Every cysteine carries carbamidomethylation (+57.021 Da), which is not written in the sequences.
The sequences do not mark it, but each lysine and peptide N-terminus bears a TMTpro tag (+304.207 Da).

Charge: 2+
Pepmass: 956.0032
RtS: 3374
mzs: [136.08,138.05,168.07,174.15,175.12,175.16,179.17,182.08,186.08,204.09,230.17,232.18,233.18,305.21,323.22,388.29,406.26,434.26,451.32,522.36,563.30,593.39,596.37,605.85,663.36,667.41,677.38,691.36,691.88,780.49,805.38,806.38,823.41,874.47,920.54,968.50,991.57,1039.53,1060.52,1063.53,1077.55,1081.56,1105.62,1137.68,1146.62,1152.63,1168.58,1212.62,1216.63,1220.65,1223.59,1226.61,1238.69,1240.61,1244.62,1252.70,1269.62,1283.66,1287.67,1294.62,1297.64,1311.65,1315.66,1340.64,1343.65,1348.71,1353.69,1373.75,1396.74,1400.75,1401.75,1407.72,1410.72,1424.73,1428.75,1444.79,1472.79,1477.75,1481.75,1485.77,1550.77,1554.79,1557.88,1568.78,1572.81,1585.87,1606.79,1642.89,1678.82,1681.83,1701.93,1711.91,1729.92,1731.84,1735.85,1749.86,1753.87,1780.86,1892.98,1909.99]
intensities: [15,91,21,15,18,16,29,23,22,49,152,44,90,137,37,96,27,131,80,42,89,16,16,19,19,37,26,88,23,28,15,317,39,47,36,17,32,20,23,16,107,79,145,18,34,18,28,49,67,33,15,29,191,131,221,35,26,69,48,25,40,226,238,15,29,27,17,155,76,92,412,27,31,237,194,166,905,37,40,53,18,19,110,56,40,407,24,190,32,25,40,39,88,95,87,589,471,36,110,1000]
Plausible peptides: {"EEQDKYAIGSY": "firm, 99%"}
Chemical formula: C73[13C]14H133N15[15N]4O28 | Calculated monoisotopic mass: 1909.9919 Da | Error: -0.0 ppm | Explained intensity: 39% | Bond coverage: 10 of 10 | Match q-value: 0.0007 | Organism: Rattus norvegicus | Cleavage: one end was not made by the enzyme | Residues the ladder does not order: none
Interpreted peaks:
ion	m/z
y1	182.08
y7	1105.62
y8	1220.65
y9	1348.71
y10	1477.75
b1	434.26
b2	563.30
b3	691.36
b4	806.38
b5	1238.69
b6	1401.75
b7	1472.79
b8	1585.87
b9	1642.89
b10	1729.92
b10-H2O	1711.91
a1	406.26
a3	663.36
a6	1373.75
a7	1444.79
a8	1557.88
a10	1701.93
internal KYA	667.41
internal KYAI	780.49
immonium Y	136.08
whole tag	305.21

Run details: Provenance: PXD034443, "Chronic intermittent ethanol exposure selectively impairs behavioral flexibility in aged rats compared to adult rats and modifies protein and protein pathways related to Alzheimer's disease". The sample was sourced from Rattus norvegicus. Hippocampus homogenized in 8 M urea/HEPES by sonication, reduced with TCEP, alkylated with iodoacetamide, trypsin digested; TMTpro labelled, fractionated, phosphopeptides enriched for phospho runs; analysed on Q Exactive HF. Recorded for this sample: material: hippocampus; time: aged (70 weeks old at start); tmt mix: ethanol gavage and water gavage rats; fraction: 17. The protease used was trypsin. For these measurements the instrument was Q Exactive HF.